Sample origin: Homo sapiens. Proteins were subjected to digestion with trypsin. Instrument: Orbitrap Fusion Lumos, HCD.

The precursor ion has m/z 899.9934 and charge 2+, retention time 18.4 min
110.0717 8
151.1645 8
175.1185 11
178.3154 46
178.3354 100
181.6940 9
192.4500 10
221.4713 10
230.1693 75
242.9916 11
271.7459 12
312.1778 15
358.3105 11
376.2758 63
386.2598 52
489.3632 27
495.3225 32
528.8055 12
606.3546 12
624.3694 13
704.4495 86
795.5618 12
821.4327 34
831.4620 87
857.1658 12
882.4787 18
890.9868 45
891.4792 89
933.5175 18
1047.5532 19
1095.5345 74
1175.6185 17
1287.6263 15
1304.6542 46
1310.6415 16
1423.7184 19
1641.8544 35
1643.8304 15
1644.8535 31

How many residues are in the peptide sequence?
Residue count: 11.

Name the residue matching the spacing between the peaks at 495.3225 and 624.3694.
Observed 129.0469, residue mass 129.0426, matched to glutamate (E).

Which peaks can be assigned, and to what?
110.0717 → immonium H
230.1693 → whole tag
376.2758 → y1
489.3632 → y2
495.3225 → b2
606.3546 → b3-H2O
624.3694 → b3
704.4495 → y4
831.4620 → y10(2+)
890.9868 → p-H2O(2+)
891.4792 → p-NH3(2+)
933.5175 → y6
1047.5532 → y7
1095.5345 → b7
1175.6185 → y8
1287.6263 → y9-NH3
1304.6542 → y9
1310.6415 → b9
1423.7184 → b10

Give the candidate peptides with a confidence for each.
HK[+229.1629]EQNNDSQLK[+229.1629] (near certain)

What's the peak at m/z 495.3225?
m/z 495.3225 is labelled b2, which refers to the first 2 residues (HK), charge 1+.

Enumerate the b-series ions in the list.
b2, b3, b7, b9 and b10.

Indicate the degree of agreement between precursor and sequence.
Computed m/z 899.9942, giving -0.9 ppm error.

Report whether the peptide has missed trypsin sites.
Yes: after K2 (1 in all).